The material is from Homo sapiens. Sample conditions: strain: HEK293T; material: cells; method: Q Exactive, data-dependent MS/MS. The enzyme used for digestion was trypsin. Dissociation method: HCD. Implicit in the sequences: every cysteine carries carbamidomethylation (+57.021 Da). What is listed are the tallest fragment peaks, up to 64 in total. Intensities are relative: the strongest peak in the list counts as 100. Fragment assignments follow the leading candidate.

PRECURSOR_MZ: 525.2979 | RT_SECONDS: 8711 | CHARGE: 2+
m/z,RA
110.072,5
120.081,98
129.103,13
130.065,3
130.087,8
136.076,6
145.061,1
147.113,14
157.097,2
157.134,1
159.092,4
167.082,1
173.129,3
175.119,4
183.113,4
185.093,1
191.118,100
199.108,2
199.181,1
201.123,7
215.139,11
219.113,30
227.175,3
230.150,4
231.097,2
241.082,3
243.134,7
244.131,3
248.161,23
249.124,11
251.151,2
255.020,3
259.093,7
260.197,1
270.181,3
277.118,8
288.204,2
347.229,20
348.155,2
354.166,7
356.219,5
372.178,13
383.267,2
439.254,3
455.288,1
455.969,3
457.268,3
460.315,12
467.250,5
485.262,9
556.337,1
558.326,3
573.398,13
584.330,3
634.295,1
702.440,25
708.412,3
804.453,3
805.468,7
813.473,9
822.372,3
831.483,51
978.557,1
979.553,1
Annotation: y1 +K = 147.113, y2 +T = 248.161, y3 +V = 347.229, y4 +L = 460.315, y5 +L = 573.398, y6 +E = 702.440, y7 +E = 831.483, y8 +F = 978.557, b2 +AF = 219.113, b3 +E = 348.155, y1-H2O = 129.103, y1-NH3 = 130.087, y2-H2O = 230.150, y7-H2O = 813.473, a2 = 191.118, internal VT-CO = 173.129, internal VT-H2O = 183.113, internal LL-CO = 199.181, internal VT = 201.123, internal EL-CO = 215.139, internal LL = 227.175, internal EE-CO = 231.097, internal EE-H2O = 241.082, internal EL = 243.134, internal FE-CO = 249.124, internal EE = 259.093, internal FE = 277.118, internal EEL-H2O = 354.166, internal ELL = 356.219, internal EEL = 372.178, internal ELLV = 455.288, internal EELL = 485.262, imm. F = 120.081, y8 iso1 = 979.553
Interpretation: AFEELLVTK
Certainty: 99%
Mods: none
Calculated monoisotopic mass: 1048.5805 Da
Precursor mass error: +0.7 ppm
Intensity explained: 86%
Backbone bonds with an ion: 8 of 8
From protein: snRNA-activating protein complex subunit 4 (SNAPC4, Q5SXM2)
Residues: 175-183
Organism: Homo sapiens
Precursor neutral mass: 1048.581 Da